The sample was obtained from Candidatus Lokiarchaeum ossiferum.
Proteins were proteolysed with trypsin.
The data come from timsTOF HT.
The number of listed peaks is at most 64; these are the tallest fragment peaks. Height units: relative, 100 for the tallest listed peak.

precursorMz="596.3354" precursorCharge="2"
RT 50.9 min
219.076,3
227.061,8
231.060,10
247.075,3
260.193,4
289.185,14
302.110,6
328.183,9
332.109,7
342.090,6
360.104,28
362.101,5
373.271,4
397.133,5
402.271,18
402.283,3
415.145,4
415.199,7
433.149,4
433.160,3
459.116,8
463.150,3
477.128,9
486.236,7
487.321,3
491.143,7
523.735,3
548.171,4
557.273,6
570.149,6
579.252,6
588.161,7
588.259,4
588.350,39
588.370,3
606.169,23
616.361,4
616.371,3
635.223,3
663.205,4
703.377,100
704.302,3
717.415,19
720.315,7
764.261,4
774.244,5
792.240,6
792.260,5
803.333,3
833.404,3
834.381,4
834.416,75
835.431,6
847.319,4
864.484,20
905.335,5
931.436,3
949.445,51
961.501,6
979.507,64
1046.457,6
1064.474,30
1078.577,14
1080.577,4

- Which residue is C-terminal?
  The residue is lysine (K).

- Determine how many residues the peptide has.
  Peptide length = 10 residues.

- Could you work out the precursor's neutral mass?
  1190.656 Da. Working: subtract the proton mass 1.00728 from the m/z, then multiply by 2.

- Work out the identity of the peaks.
  260.193 y2+ | 487.321 y4+ | 616.371 y5+ | 717.415 y6+ | 864.484 y7+ | 979.507 y8+ | 1078.577 y9+ | 328.183 b3+ | 961.501 y8-H2O+

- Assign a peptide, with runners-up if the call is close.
  LVDFTENLLK, 0.99